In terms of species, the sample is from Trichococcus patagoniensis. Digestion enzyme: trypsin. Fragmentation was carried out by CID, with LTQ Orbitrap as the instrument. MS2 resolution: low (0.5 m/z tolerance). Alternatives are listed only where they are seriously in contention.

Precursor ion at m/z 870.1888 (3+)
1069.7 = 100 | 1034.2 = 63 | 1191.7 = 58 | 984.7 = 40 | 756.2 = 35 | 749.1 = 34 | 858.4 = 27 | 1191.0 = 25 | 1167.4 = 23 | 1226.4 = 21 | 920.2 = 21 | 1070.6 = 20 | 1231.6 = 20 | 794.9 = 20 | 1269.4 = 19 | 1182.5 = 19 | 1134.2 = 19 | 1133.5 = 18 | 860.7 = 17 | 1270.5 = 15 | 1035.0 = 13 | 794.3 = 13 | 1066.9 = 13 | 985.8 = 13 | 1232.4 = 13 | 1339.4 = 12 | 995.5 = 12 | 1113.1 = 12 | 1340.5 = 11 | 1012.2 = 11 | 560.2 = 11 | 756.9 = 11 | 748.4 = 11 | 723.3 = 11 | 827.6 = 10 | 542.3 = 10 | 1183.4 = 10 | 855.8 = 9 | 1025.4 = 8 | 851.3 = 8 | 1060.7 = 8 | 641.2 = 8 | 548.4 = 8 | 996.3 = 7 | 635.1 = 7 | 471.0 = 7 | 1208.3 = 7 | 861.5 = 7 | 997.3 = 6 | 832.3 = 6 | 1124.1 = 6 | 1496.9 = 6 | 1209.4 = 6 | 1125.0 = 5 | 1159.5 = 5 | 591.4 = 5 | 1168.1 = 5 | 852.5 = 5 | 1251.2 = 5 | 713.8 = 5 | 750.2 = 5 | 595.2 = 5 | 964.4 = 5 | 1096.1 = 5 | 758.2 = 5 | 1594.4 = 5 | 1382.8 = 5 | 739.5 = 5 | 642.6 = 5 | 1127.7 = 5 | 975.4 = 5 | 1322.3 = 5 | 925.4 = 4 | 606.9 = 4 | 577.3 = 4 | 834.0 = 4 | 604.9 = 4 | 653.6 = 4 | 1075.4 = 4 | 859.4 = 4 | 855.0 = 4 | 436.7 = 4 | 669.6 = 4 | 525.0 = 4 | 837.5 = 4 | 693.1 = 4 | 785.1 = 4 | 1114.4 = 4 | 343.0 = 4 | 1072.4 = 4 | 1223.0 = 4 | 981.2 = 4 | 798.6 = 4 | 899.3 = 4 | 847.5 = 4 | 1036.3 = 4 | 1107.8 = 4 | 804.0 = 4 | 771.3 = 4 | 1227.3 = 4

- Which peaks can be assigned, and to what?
  560.2 -> y5; 1182.5 -> y11; 1269.4 -> y12 +S; 1382.8 -> y13 +I; 748.4 -> y14²⁺ +L; 855.8 -> y16²⁺ +LT; 920.2 -> y17²⁺ +E; 984.7 -> y18²⁺ +E; 1034.2 -> y19²⁺ +V; 1069.7 -> y20²⁺ +A; 1134.2 -> y21²⁺ +K; 756.2 -> y21³⁺; 1191.7 -> y22²⁺ +D; 343.0 -> b3 +NLD; 471.0 -> b4 +K; 641.2 -> b6 +AV; 899.3 -> b8 +EE; 1012.2 -> b9 +L; 1226.4 -> b11 +TL; 1339.4 -> b12 +I; 713.8 -> b13²⁺ +S; 1075.4 -> b20²⁺; 1167.4 -> b22²⁺ +LA; 1231.6 -> b23²⁺ +K; 542.3 -> b5 or y5-H2O; 1066.9 -> b20-NH3²⁺ or b20-H2O²⁺; 1183.4 -> y11 isotope; 1227.3 -> b11 isotope; 1270.5 -> y12 isotope; 1340.5 -> b12 isotope

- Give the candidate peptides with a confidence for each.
  - NLDKAVEELTLISGQKPVITLAKK - 99%

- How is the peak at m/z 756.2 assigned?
  m/z 756.2 is labelled y21³⁺, which refers to the last 21 residues (KAVEELTLISGQKPVITLAKK), charge 3+.

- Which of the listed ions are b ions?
  b3, b4, b6, b8, b9, b11, b12, b13, b20, b22 and b23.

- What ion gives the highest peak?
  The signal at m/z 1069.7 corresponds to y20²⁺, namely the last 20 residues (AVEELTLISGQKPVITLAKK), charge 2+.